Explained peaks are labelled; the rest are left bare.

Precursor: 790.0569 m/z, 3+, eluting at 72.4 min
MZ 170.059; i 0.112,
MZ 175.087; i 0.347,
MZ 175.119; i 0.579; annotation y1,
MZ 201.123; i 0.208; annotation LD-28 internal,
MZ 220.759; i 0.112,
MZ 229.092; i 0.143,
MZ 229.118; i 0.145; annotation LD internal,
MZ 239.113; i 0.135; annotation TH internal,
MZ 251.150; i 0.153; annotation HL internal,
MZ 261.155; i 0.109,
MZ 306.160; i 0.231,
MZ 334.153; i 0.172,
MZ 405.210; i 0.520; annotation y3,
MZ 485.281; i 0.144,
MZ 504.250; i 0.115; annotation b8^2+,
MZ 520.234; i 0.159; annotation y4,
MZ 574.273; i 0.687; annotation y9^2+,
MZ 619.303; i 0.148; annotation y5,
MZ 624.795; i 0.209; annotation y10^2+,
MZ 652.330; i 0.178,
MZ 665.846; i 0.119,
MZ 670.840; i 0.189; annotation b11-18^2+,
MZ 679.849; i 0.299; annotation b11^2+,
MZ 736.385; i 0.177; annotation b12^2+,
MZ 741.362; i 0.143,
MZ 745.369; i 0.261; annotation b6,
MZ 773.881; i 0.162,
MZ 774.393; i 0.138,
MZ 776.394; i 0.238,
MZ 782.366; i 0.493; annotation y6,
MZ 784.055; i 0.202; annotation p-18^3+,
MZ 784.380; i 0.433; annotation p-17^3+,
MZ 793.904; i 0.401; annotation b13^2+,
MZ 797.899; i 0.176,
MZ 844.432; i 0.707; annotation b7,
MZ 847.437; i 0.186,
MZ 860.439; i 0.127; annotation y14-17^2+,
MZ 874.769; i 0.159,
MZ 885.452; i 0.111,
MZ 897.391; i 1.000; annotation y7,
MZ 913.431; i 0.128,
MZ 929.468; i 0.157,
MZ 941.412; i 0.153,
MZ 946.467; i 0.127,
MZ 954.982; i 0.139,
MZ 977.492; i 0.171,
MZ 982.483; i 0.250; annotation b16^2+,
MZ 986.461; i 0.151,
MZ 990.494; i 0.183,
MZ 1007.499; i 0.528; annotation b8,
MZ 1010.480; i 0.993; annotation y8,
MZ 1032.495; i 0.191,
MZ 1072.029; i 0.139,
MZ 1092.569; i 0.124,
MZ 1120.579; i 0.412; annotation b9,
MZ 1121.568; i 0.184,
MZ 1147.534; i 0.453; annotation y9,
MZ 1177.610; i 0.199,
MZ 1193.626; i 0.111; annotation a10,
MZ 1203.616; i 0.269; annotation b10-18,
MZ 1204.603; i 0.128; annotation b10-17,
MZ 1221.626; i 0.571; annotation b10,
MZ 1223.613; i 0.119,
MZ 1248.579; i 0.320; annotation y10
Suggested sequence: NMRETLVYLTHLDYVDTER [very high]
Mods: none
Chemical formula: C103H162N28O34S
Calculated monoisotopic mass: 2367.1529 Da
Precursor mass error: -1.7 ppm
Share of listed intensity explained: 69%
Cleavages seen: 12 of 18
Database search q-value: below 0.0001
Protein: Exportin-1 (XPO1, O14980)
Protein positions: 456-474
Precursor neutral mass: 2367.149 Da
Residues whose order the peaks leave open: N1-L6, T17-E18

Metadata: Derived from Homo sapiens. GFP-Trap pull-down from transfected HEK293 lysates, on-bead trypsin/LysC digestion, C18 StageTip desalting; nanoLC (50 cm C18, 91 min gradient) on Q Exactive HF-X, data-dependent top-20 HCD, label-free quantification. Sample details: strain: HEK293; material: cell lysate; extract: GFP-Trap affinity pull-down. For digestion, trypsin was used. Data were collected with HCD fragmentation on Q Exactive HF-X.